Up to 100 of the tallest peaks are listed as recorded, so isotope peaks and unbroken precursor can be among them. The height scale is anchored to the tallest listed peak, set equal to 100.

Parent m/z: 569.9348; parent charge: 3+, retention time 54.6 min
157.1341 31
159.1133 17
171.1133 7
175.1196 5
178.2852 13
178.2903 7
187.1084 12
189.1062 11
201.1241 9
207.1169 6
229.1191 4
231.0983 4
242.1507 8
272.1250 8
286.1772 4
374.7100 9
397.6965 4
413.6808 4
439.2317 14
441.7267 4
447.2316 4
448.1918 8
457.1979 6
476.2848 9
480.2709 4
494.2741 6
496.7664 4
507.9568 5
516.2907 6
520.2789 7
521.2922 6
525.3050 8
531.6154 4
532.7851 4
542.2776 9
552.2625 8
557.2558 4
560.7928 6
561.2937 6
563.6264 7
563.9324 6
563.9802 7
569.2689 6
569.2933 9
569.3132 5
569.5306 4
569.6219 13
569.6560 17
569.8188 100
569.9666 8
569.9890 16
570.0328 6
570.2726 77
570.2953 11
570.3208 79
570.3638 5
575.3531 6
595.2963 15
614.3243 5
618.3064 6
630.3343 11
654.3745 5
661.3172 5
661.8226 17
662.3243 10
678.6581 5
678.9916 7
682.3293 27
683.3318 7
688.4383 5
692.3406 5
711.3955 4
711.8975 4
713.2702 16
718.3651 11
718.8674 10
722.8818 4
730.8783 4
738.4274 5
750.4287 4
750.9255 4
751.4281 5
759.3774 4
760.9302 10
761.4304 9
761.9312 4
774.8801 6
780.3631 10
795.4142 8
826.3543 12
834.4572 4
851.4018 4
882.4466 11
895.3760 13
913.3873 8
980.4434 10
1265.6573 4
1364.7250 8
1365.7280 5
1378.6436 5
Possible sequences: {"HC(cam)QETGLSLSGLM(ox)MK": "low, 50%", "HC(cam)QETGLSLSGLMM(ox)K": "low, 40%"}
The fragments leave the site open.
From protein: L-serine dehydratase 2 (sdaB, P30744)
Annotation for the first candidate:
| m/z | ion |
|---|---|
| 413.6808 | b7++ |
| 441.7267 | y8++ |
| 448.1918 | b8-H2O++ |
| 457.1979 | b8++ |
| 557.2558 | b10++ |
| 563.9324 | precursor-H2O+++ |
| 595.2963 | y5 |
| 682.3293 | y6 |
| 683.3318 | y6 isotope |
| 713.2702 | b6 |
| 795.4142 | y7 |
| 826.3543 | b7 |
| 882.4466 | y8 |
| 895.3760 | b8-H2O |
| 913.3873 | b8 |

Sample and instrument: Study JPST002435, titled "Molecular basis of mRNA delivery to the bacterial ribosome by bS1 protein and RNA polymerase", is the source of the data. Taxon: Escherichia coli. Sample details: fraction: peptide SEC fraction 10. The protein sample was treated with trypsin for digestion. How were the spectra acquired? On Orbitrap Fusion Lumos, using HCD.